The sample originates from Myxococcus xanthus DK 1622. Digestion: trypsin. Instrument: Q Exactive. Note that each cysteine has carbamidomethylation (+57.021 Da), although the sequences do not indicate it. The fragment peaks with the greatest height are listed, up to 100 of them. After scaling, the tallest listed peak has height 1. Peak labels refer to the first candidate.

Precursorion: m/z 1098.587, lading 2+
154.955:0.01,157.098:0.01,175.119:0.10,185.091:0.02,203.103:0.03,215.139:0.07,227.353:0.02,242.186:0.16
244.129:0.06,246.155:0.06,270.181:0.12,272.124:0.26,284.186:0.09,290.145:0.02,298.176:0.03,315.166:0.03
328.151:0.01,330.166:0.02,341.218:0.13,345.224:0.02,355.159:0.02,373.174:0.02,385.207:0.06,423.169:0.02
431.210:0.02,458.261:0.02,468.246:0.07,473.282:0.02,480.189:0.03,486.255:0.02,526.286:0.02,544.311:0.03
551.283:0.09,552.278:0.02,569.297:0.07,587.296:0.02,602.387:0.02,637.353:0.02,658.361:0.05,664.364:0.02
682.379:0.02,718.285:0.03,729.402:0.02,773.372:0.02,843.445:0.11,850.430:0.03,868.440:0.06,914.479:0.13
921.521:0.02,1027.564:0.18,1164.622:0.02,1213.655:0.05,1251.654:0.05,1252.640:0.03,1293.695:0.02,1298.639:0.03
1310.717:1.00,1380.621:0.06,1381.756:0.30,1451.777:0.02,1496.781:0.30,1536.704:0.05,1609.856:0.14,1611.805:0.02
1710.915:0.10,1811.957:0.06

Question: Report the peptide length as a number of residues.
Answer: 22 amino acid residues.

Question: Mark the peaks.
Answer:
175.119,y1
246.155,y2
345.224,y3
473.282,y4
658.361,y6
729.402,y7
843.445,y8
914.479,y9
1027.564,y10
1213.655,y12
1310.717,y13
1381.756,y14
1496.781,y15
1609.856,y16
1710.915,y17
1811.957,y18
272.124,b3
385.207,b4
486.255,b5
1293.695,y13-NH3
468.246,b5-H2O
569.297,b6-H2O
682.379,b7-H2O
868.440,b9-H2O
244.129,a3
458.261,a5
157.098,GV internal
185.091,PS internal
203.103,TT internal
215.139,LT internal
270.181,GVL internal
330.166,TLD internal
431.210,TTLD internal

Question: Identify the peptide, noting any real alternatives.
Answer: DGVLTTLDAPSVLANANAQVAR, probability 99%

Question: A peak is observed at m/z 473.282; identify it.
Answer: m/z 473.282 is identified as y4, representing the last 4 residues (QVAR), charge 1+.

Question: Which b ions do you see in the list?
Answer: b3, b4 and b5.